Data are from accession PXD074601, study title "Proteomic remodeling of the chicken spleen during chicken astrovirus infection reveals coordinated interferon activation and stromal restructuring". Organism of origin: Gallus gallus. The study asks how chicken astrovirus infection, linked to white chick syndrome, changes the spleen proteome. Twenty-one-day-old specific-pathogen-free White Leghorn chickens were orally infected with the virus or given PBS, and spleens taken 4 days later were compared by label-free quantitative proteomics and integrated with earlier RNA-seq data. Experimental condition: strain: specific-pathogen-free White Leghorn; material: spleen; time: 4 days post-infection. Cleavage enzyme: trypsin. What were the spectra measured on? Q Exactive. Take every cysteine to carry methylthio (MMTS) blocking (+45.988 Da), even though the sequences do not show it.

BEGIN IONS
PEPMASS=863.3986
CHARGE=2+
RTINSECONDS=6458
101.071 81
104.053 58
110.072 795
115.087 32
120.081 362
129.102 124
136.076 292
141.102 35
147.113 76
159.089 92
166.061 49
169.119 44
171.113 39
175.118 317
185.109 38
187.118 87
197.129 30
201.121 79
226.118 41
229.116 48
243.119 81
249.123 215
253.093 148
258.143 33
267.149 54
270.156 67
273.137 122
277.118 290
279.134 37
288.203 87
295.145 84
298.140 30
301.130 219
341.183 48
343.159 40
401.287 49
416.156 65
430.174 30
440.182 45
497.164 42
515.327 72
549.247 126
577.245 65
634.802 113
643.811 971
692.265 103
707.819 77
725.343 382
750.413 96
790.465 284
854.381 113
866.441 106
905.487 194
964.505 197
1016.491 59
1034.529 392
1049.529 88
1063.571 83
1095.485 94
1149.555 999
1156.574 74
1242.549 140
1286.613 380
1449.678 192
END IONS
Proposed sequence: FEYHDEDFQNLLR, probability 0.99
Modifications: none | Chemical formula: C78H108N20O25 | Calculated monoisotopic mass: 1724.7794 Da | Bond coverage: 9 of 12 | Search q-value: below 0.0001 | Order not shown by the fragments: F1-E2, D7-Q9
Peak identities:
101.071 → immonium Q
110.072 → immonium H
120.081 → immonium F
136.076 → immonium Y
175.118 → y1
249.123 → a2
253.093 → internal HD
273.137 → internal YH-CO
277.118 → b2
288.203 → y2
301.130 → internal YH
401.287 → y3
416.156 → internal YHD
430.174 → internal EYH
440.182 → b3
497.164 → internal HDED
515.327 → y4
549.247 → a4
577.245 → b4
634.802 → y10-H2O²⁺
643.811 → y10²⁺
692.265 → b5
725.343 → y11²⁺
905.487 → y7
1034.529 → y8
1149.555 → y9
1286.613 → y10
1449.678 → y11